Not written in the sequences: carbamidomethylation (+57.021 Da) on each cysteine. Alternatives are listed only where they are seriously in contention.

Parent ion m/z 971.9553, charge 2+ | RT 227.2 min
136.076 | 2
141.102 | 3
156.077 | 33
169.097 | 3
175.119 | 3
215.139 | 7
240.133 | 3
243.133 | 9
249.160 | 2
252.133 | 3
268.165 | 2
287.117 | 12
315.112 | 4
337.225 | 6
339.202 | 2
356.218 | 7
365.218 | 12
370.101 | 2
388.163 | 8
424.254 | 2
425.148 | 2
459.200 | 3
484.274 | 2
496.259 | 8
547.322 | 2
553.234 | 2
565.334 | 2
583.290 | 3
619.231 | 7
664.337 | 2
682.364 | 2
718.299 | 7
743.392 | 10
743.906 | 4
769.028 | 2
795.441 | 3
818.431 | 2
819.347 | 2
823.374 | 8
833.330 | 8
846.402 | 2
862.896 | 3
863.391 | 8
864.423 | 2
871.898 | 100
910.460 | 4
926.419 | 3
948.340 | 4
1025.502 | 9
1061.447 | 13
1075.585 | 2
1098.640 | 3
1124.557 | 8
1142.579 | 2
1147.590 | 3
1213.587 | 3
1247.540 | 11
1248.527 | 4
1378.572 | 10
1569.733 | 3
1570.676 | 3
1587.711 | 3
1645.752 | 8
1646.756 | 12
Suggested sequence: LSPPGIMSVLDDVCATMH
Confidence: 0.99
Modified residues: only the fixed ones | Monoisotopic mass: 1941.8998 Da | Matched intensity: 65% | Protein: Unconventional myosin-If (MYO1F, O00160) | Protein positions: 452-469 | Measured neutral mass: 1941.896 Da | Residues the ladder does not order: L1-S2, P4-I6, S8-V9
Peak labels: [(156.08, "y1+"), (252.13, "int. PPG"), (268.17, "int. PGI"), (287.12, "y2+"), (365.22, "int. PPGI"), (388.16, "y3+"), (459.20, "y4+"), (496.26, "int. PPGIM"), (547.32, "b6-H2O+"), (565.33, "b6+"), (583.29, "int. PPGIMS"), (619.23, "y5+"), (718.30, "y6+"), (823.37, "y15++"), (833.33, "y7+"), (862.90, "y16-H2O++"), (871.90, "y16++"), (948.34, "y8+"), (1061.45, "y9+"), (1247.54, "y11+"), (1378.57, "y12+"), (1645.75, "y15+"), (1646.76, "y15+ 13C")]

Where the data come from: The sample originates from Homo sapiens. Fragmentation was done with HCD.